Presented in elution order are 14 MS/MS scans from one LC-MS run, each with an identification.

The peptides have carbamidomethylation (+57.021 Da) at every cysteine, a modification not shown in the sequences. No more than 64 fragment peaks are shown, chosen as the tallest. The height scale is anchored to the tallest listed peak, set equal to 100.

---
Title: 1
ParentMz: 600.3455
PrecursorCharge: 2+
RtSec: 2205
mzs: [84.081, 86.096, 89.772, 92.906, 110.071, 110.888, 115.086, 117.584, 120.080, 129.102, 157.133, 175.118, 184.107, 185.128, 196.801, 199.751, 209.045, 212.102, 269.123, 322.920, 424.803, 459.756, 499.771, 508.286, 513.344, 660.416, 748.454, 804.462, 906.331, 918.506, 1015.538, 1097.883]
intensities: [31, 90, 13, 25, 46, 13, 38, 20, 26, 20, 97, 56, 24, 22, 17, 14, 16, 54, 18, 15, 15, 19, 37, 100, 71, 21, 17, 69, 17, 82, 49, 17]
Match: AIPNGSFPLKR
Posterior probability: 0.99
Other candidates: none in contention
Annotated peaks: 175.12 y1+ | 513.34 y4+ | 660.42 y5+ | 804.46 y7+ | 918.51 y8+ | 459.76 y8++ | 508.29 y9++ | 185.13 b2+ | 499.77 y9-NH3++ | 157.13 a2+ | 184.11 internal PN-CO | 212.10 internal PN | 269.12 internal PNG | 84.08 imm(K-NH3) | 86.10 imm(L/I) | 120.08 imm(F)

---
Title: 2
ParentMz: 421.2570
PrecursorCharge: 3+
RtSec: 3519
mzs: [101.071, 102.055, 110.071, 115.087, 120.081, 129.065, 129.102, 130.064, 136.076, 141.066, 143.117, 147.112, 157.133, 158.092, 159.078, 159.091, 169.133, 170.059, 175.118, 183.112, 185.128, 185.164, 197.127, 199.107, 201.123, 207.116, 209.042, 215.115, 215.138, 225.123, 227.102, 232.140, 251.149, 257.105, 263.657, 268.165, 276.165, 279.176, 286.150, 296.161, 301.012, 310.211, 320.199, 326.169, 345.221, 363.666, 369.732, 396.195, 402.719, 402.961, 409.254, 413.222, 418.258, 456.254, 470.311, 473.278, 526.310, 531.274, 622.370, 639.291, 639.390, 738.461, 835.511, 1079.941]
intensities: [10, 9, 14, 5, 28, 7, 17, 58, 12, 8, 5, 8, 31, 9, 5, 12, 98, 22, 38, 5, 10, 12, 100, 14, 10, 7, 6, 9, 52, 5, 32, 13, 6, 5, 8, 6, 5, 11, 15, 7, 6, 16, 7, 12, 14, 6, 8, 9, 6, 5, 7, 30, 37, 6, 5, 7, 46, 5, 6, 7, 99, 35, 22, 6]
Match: ELALPVIIHTR
Posterior probability: 0.99
Other candidates: none in contention
Annotated peaks: 175.12 y1+ | 276.17 y2+ | 413.22 y3+ | 207.12 y3++ | 526.31 y4+ | 263.66 y4++ | 639.39 y5+ | 320.20 y5++ | 738.46 y6+ | 369.73 y6++ | 835.51 y7+ | 418.26 y7++ | 158.09 y1-NH3+ | 396.20 y3-NH3+ | 622.37 y5-NH3+ | 409.25 y7-H2O++ | 225.12 b2-H2O+ | 296.16 b3-H2O+ | 102.06 a1+ | 215.14 a2+ | 157.13 internal LA-CO | 169.13 internal PV-CO | 185.13 internal LA | 197.13 internal PV | 251.15 internal IH | 310.21 internal LPV | 110.07 imm(H)

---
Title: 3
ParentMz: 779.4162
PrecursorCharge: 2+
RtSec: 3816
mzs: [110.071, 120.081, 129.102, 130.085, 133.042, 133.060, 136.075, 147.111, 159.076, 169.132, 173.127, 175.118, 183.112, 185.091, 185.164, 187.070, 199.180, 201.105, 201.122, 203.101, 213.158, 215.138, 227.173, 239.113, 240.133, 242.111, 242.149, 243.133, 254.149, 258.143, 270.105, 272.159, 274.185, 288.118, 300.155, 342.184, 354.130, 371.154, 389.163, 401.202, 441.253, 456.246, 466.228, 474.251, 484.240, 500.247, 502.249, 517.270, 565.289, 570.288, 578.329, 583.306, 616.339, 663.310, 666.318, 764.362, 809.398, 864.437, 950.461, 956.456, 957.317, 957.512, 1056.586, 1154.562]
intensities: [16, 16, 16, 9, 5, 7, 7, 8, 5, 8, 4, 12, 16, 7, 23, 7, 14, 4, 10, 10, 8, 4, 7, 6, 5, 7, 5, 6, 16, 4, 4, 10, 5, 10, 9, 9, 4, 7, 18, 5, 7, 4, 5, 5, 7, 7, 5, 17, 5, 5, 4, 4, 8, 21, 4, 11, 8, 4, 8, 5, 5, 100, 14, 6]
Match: TTGEIVPMIVPSSAR
Posterior probability: 0.99
Other candidates: none in contention
Annotated peaks: 175.12 y1+ | 517.27 y5+ | 616.34 y6+ | 957.51 y9+ | 1056.59 y10+ | 203.10 b2+ | 389.16 b4+ | 502.25 b5+ | 500.25 y5-NH3+ | 185.09 b2-H2O+ | 242.11 b3-H2O+ | 371.15 b4-H2O+ | 484.24 b5-H2O+ | 583.31 b6-H2O+ | 474.25 a5+ | 270.11 internal TGE-H2O | 288.12 internal TGE | 300.16 internal GEI | 342.18 internal PMI | 401.20 internal TGEI | 441.25 internal IVPM
Probably co-isolated: ISGACDFCAGAFGVK [z=2] - 147.11 y1+ | 201.12 b2+ | 258.14 b3+ | 578.33 y6+ | 809.40 y8+ | 956.46 y9+

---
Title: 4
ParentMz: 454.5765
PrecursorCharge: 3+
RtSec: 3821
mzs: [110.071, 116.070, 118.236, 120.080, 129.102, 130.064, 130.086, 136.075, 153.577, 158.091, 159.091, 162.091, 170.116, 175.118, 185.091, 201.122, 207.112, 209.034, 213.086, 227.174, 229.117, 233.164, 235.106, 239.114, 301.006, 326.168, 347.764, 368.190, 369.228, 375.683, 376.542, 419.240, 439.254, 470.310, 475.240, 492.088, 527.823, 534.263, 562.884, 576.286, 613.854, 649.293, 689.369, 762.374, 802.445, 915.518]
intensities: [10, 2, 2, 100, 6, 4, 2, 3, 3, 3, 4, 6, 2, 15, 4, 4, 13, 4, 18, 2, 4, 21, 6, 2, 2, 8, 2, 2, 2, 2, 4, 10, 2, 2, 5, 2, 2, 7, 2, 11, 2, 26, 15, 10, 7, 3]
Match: FSPDLILTHYR
Posterior probability: 0.99
Other candidates: none in contention
Annotated peaks: 175.12 y1+ | 475.24 y3+ | 576.29 y4+ | 689.37 y5+ | 802.45 y6+ | 376.54 y9+++ | 235.11 b2+ | 158.09 y1-NH3+ | 207.11 a2+ | 185.09 internal SP | 201.12 internal DL-CO | 213.09 internal PD | 227.17 internal LI | 229.12 internal DL | 239.11 internal TH | 326.17 internal PDL | 439.25 internal PDLI | 110.07 imm(H) | 120.08 imm(F) | 136.08 imm(Y)

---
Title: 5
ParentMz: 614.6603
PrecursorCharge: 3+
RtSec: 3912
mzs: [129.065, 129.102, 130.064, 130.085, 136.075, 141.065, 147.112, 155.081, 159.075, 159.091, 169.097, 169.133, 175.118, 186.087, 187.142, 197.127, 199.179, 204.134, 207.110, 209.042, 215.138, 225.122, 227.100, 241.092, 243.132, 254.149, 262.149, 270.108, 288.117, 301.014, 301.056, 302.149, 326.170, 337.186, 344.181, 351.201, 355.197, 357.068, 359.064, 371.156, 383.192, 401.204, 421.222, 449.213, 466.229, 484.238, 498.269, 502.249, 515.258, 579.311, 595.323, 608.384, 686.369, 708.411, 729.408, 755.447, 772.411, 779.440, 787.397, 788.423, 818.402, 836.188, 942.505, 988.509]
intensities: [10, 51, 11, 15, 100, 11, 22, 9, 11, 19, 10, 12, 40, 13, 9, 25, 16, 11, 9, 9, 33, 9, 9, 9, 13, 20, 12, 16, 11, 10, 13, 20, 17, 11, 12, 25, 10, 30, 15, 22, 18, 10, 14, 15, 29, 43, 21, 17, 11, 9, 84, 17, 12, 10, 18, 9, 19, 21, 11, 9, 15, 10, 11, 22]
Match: KKDQEASLYAIPFGFK
Posterior probability: 0.99
Other candidates: none in contention
Annotated peaks: 147.11 y1+ | 351.20 y3+ | 498.27 y4+ | 595.32 y5+ | 708.41 y6+ | 779.44 y7+ | 942.51 y8+ | 129.10 b2++ | 787.40 b7+ | 130.09 y1-NH3+ | 355.20 b3-NH3+ | 270.11 internal EAS-H2O | 288.12 internal EAS | 302.15 internal PFG | 401.20 internal EASL | 136.08 imm(Y)

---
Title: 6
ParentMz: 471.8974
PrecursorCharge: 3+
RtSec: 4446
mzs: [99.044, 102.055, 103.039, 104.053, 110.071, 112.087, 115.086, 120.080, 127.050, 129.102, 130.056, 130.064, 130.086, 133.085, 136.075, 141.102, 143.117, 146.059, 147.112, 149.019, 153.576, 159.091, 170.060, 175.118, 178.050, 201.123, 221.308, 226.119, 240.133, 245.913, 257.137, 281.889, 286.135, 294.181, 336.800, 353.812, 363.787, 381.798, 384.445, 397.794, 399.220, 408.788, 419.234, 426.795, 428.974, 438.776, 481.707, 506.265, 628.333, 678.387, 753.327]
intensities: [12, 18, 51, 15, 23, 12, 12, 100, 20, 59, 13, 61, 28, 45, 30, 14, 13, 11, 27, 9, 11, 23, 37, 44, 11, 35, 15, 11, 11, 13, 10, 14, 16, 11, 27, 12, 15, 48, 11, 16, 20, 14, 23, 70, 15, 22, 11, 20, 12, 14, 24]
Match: LGLDYVSCSPFR
Posterior probability: 0.90
Other candidates: none in contention
Annotated peaks: 175.12 y1+ | 419.23 y3+ | 506.27 y4+ | 753.33 y6+ | 399.22 b4+ | 143.12 a2+ | 286.14 internal GLD | 112.09 imm(R-NH3) | 120.08 imm(F) | 136.08 imm(Y)

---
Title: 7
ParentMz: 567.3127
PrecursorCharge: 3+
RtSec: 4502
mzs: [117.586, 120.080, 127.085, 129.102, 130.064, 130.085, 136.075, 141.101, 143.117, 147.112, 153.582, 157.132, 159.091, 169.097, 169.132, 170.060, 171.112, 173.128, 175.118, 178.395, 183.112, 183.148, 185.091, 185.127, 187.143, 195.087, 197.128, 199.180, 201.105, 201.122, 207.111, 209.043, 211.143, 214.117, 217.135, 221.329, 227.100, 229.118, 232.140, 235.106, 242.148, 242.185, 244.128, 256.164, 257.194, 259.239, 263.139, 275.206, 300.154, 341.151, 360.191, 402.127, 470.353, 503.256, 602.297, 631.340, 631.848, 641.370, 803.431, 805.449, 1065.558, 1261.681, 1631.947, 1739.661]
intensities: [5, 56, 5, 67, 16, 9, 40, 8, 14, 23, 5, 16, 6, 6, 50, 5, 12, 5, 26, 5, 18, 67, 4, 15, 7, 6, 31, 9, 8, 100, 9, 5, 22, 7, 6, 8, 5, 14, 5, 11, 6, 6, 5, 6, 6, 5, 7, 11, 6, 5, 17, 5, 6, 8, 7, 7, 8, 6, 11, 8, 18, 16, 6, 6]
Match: DLPIPVYVYTTYKK
Posterior probability: 0.90
Other candidates: none in contention
Annotated peaks: 147.11 y1+ | 275.21 y2+ | 803.43 y6+ | 1065.56 y8+ | 1261.68 y10+ | 631.34 y10++ | 229.12 b2+ | 129.10 y1-H2O+ | 130.09 y1-NH3+ | 257.19 y2-H2O+ | 201.12 a2+ | 360.19 internal PVY | 136.08 imm(Y)

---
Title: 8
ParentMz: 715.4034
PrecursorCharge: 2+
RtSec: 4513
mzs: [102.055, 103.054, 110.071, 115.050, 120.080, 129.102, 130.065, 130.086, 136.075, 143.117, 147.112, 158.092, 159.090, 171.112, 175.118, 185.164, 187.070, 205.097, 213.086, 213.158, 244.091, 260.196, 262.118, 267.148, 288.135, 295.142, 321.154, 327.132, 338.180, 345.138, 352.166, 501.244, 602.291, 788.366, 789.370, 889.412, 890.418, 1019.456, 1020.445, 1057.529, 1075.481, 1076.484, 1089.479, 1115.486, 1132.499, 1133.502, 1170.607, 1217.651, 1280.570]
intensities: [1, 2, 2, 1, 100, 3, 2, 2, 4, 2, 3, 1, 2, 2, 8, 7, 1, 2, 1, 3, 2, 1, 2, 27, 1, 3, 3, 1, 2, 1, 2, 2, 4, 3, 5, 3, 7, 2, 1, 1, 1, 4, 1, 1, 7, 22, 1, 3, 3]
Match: VIAEMIRDELLK
Posterior probability: 0.90
Other candidates: none in contention
Annotated peaks: 147.11 y1+ | 260.20 y2+ | 1217.65 y10+ | 213.16 b2+ | 1057.53 b9+ | 1170.61 b10+ | 129.10 y1-H2O+ | 130.09 y1-NH3+ | 185.16 a2+ | 102.06 imm(E)
Probably co-isolated: FFGGETWTYYR [z=2] - 175.12 y1+ | 295.14 b2+ | 338.18 y2+ | 352.17 b3+ | 501.24 y3+ | 602.29 y4+ | 788.37 y5+ | 889.41 y6+ | 1075.48 y8+ | 1132.50 y9+

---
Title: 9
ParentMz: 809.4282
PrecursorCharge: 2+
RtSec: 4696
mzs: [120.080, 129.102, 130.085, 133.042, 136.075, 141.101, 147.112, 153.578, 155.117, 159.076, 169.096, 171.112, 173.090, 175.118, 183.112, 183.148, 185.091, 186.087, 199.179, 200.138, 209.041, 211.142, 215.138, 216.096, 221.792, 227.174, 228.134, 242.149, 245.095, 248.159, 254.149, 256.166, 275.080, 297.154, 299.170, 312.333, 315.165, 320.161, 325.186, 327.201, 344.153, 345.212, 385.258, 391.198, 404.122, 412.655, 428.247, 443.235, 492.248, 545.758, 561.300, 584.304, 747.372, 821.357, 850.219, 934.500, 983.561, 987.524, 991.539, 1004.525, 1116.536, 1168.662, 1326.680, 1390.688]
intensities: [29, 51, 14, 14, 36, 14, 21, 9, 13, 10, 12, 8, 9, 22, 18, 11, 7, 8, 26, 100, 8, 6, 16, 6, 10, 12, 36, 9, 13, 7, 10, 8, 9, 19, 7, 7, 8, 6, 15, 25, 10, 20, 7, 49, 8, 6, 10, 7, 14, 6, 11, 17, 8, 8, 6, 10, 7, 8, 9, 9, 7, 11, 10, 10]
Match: NISAGQLTDLLTPM(+15.99)K
Posterior probability: 0.90
Other candidates: none in contention
Annotated peaks: 147.11 y1+ | 391.20 y3+ | 492.25 y4+ | 934.50 y8+ | 228.13 b2+ | 315.17 b3+ | 129.10 y1-H2O+ | 130.09 y1-NH3+ | 327.20 y3-CH4SO+ | 428.25 y4-CH4SO+ | 1168.66 y11-CH4SO+ | 297.15 b3-H2O+ | 200.14 a2+ | 216.10 internal SAG | 299.17 internal GQL | 344.15 internal SAGQ

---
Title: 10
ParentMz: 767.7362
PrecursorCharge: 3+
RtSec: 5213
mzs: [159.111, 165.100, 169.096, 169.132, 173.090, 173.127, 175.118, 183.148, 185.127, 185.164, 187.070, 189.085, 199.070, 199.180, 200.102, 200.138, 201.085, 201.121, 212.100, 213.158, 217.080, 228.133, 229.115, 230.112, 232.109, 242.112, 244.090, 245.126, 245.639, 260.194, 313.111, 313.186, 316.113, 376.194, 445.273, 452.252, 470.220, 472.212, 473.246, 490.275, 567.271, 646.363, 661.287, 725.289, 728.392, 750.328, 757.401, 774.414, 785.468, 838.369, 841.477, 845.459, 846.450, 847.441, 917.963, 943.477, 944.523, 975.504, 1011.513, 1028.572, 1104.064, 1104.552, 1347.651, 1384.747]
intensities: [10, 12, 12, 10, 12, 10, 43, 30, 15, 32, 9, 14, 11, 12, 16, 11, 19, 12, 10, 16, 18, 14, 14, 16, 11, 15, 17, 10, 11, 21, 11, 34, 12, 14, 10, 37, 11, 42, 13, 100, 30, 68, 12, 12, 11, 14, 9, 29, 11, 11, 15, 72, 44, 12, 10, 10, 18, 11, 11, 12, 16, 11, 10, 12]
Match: LAQVSTQIIDQCVAQGVPFAR
Posterior probability: 0.99
Other candidates: none in contention
Annotated peaks: 175.12 y1+ | 490.28 y4+ | 245.64 y4++ | 646.36 y6+ | 774.41 y7+ | 845.46 y8+ | 944.52 y9+ | 1104.55 y10+ | 1347.65 y12+ | 185.13 b2+ | 313.19 b3+ | 728.39 b7+ | 841.48 b8+ | 376.19 y3-NH3+ | 473.25 y4-NH3+ | 757.40 y7-NH3+

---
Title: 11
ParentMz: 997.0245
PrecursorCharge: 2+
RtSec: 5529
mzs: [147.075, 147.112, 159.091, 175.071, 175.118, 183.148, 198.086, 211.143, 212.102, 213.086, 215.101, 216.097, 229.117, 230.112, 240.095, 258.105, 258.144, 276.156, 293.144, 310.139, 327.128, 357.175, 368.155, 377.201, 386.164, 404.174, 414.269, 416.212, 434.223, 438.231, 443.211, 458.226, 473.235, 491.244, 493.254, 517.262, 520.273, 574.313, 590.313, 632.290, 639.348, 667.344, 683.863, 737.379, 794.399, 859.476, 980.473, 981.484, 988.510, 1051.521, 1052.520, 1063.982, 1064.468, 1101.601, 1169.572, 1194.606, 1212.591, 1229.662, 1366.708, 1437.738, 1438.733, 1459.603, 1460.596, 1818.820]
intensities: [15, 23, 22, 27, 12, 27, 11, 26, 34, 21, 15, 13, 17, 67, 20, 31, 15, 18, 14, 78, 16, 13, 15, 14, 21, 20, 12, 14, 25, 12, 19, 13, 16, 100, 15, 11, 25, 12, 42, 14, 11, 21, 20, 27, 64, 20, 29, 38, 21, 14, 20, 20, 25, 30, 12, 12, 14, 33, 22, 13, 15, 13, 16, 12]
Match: VDLDLAHQIEGLTHLYR
Posterior probability: 0.90
Other candidates: none in contention
Annotated peaks: 175.12 y1+ | 859.48 y7+ | 988.51 y8+ | 1101.60 y9+ | 1229.66 y10+ | 1366.71 y11+ | 683.86 y11++ | 1437.74 y12+ | 215.10 b2+ | 443.21 b4+
Probably co-isolated: AGSIVEMIETLNDAHPGLK [z=2] - 147.11 y1+ | 216.10 b3+ | 414.27 y4+ | 1194.61 y11+ | 1438.73 y13+

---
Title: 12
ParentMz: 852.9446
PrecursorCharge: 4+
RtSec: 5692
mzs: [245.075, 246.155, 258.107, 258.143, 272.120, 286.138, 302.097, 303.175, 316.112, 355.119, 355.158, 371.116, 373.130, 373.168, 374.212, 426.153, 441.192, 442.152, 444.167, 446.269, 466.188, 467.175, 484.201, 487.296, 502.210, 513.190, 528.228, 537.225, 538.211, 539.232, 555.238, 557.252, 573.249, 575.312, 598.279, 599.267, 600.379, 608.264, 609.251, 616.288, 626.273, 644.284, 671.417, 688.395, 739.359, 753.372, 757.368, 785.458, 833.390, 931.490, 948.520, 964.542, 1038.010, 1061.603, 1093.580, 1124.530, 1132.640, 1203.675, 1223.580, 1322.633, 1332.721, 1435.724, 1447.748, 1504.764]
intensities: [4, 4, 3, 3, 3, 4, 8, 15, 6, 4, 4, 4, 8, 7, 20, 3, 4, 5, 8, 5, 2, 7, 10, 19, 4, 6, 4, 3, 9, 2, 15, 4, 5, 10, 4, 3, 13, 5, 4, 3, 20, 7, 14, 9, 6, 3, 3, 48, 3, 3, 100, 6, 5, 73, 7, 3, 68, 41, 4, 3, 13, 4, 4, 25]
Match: LQHYYQYQVVLKPSPDDIQELYLESLAR
Posterior probability: 0.90
Other candidates: none in contention
Annotated peaks: 246.16 y2+ | 446.27 y4+ | 575.31 y5+ | 688.40 y6+ | 964.54 y8+ | 1093.58 y9+ | 833.39 b6+ | 1223.58 b9+ | 1435.72 b11+ | 1038.01 b17++

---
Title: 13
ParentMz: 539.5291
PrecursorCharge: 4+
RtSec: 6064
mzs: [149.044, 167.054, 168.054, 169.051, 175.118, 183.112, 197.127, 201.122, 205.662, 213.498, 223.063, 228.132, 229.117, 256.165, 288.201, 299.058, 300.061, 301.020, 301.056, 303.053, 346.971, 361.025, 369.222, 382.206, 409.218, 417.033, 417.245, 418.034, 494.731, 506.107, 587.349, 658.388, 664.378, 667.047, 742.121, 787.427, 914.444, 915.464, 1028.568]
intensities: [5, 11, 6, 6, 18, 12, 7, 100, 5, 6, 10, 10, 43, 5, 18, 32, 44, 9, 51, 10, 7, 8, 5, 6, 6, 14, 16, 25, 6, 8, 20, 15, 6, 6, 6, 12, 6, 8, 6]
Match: DLVEEFKEHLQEAGIEIR
Posterior probability: 0.90
Other candidates: none in contention
Annotated peaks: 175.12 y1+ | 288.20 y2+ | 417.25 y3+ | 587.35 y5+ | 658.39 y6+ | 787.43 y7+ | 1028.57 y9+ | 229.12 b2+ | 201.12 a2+

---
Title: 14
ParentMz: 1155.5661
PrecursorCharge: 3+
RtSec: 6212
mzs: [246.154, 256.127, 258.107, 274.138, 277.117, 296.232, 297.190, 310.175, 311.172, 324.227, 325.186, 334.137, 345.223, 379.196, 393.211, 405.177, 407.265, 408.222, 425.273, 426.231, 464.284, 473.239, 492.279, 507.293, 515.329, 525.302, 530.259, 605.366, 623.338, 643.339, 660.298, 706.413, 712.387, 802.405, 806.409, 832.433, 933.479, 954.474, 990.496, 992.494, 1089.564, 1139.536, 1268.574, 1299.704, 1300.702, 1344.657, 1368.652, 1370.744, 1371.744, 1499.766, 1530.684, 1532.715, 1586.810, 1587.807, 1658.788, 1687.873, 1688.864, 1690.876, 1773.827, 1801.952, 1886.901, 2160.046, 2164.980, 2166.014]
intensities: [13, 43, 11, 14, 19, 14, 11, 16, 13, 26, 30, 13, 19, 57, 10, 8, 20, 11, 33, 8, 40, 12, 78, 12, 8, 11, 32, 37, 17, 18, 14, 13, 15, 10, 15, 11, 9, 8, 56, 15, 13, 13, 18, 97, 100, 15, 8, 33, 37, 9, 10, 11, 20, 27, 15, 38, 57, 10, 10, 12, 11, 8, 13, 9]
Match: TTAFEGAVPNITVNYIDKYVEGEFYLGYYK
Posterior probability: 0.90
Other candidates: none in contention
Annotated peaks: 310.18 y2+ | 473.24 y3+ | 530.26 y4+ | 643.34 y5+ | 806.41 y6+ | 1139.54 y9+ | 1268.57 y10+ | 1658.79 y13+ | 1773.83 y14+ | 1886.90 y15+ | 1344.66 y22++ | 274.14 b3+ | 256.13 b3-H2O+ | 660.30 b7-H2O+
Probably co-isolated: QAVPLITSEAPLVGTGMEAVVAR [z=2] - 246.15 y2+ | 345.22 y3+ | 515.33 y5+ | 832.43 y8+ | 933.48 y9+ | 990.50 y10+ | 1089.56 y11+ | 1299.70 y13+ | 1370.74 y14+ | 1586.81 y16+

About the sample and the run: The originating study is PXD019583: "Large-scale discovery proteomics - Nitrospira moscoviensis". Organism(s): Nitrospira moscoviensis. The sample: run type: fraction series; strain: M-1; genome: NZ_CP011801.1; material: cells; medium: NOB mineral salts medium with nitrite; setting: membrane bioreactor, steady state; extract: soluble protein fraction, high pH reversed-phase fractionated; fraction: high pH fraction 6. Cleaved with trypsin. Instrument used: Q Exactive.